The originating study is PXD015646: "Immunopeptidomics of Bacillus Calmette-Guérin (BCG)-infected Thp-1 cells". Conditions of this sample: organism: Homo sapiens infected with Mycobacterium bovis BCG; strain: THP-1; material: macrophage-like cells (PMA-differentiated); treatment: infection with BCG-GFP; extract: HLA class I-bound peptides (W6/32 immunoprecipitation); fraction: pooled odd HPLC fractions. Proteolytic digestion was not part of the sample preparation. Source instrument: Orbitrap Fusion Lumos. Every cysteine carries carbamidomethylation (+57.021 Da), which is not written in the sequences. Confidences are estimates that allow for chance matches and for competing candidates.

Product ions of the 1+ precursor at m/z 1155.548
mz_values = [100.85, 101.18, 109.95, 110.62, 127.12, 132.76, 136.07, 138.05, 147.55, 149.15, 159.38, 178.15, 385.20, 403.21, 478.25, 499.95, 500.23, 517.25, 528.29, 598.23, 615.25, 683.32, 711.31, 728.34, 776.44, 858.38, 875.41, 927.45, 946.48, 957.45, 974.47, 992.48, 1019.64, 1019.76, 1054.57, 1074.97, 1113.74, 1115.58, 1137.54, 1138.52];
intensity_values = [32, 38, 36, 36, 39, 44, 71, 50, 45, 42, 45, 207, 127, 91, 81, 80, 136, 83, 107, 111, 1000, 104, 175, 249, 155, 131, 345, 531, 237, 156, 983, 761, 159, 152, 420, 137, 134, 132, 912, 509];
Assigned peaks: {"y7": 927.45, "b3": 385.20, "b4": 500.23, "b5": 615.25, "b6": 728.34, "b7": 875.41, "b8": 974.47, "b5-17": 598.23, "b6-17": 711.31, "b7-17": 858.38, "b8-17": 957.45, "a8": 946.48, "precursor-18": 1137.54, "precursor-17": 1138.52, "imm. Y": 136.07}
Peptide call: MPRDDIFVY (prob. 99%)
Chemical formula: C53H78N12O15S
Backbone bonds with an ion: 7 of 8
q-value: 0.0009
Neutral mass: 1154.541 Da
Stretches of unproven order: M1-P2